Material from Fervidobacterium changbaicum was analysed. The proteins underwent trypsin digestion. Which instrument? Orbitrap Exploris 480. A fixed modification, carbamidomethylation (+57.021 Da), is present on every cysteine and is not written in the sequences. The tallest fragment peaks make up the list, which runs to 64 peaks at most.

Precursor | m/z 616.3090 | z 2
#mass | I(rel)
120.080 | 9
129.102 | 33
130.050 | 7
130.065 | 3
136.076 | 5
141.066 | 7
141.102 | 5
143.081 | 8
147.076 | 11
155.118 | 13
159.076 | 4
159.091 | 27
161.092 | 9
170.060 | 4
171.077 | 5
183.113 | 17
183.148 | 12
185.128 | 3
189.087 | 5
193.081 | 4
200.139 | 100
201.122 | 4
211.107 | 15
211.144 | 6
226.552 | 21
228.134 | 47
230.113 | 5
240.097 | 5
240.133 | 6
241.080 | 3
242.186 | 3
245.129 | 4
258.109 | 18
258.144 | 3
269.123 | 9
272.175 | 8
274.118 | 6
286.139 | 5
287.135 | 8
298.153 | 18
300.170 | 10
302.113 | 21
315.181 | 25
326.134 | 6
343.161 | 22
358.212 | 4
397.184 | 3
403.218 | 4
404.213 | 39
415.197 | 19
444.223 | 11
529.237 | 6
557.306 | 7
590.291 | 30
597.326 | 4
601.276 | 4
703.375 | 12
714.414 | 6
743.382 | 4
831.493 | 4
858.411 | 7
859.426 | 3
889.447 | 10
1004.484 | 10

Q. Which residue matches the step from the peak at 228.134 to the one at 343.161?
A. Delta = 115.027; match: aspartate (D) (residue mass 115.027).

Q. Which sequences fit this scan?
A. NLDWLWKEQ
ID confidence: 0.99
Could also be: n/a

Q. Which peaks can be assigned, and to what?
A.
  130.050 y1-NH3
  147.076 y1
  159.091 imm. W
  200.139 a2
  211.107 b2-NH3
  228.134 b2
  240.133 internal-KE-H2O
  258.109 y2-H2O
  258.144 internal-KE
  272.175 internal-WL-CO
  274.118 internal-DW-CO
  287.135 y4-NH3²⁺
  300.170 internal-WL
  302.113 internal-DW
  315.181 internal-WK
  326.134 b3-NH3
  343.161 b3
  404.213 y3
  415.197 internal-LDW
  444.223 internal-WKE
  529.237 b4
  557.306 internal-LWKE
  590.291 y4
  601.276 internal-DWLW
  703.375 y5
  889.447 y6
  1004.484 y7

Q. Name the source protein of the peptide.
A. Peptide ABC transporter substrate-binding protein (CBS1_06675, A0ABX5QSF3), residues 574 to 582.

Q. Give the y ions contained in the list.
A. y1, y3, y4, y5, y6 and y7.